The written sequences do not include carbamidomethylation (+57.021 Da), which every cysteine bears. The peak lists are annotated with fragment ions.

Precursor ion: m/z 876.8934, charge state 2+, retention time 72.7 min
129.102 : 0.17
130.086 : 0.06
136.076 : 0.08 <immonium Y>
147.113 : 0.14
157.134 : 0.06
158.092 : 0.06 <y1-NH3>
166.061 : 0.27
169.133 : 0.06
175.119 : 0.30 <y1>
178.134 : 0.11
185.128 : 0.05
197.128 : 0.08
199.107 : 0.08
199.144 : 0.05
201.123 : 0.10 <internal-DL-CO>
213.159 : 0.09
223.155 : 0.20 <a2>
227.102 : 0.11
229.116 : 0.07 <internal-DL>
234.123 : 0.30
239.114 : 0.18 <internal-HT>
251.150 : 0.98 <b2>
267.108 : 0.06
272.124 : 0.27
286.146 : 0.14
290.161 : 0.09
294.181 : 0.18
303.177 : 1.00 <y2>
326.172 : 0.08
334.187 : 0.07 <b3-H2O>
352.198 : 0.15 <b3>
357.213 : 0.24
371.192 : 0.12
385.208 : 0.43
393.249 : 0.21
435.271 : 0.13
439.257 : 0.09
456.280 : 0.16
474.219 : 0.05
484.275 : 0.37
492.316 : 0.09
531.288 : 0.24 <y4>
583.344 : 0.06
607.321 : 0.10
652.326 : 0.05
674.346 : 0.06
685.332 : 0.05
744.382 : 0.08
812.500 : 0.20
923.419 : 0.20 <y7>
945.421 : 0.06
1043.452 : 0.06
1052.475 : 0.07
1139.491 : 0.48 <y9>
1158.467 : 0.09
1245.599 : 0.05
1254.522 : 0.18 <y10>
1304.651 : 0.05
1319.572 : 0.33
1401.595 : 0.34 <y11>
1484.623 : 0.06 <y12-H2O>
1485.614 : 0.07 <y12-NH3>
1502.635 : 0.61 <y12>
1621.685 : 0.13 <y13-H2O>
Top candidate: LHTFDSEYNDLDQR - 99%
Elemental formula: C75H109N21O28 | Calculated monoisotopic mass: 1751.7751 Da | Error: -1.6 ppm | Intensity explained: 49% | Backbone bonds with an ion: 8 of 13 | Protein match: Eukaryotic translation initiation factor 3 subunit I (A0A3Q0KBV4) | Species: Schistosoma mansoni | Residues the ladder does not order: L1-H2, S6-E7, Y8-D10, L11-D12

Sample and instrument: organism=Schistosoma mansoni. Protease: trypsin.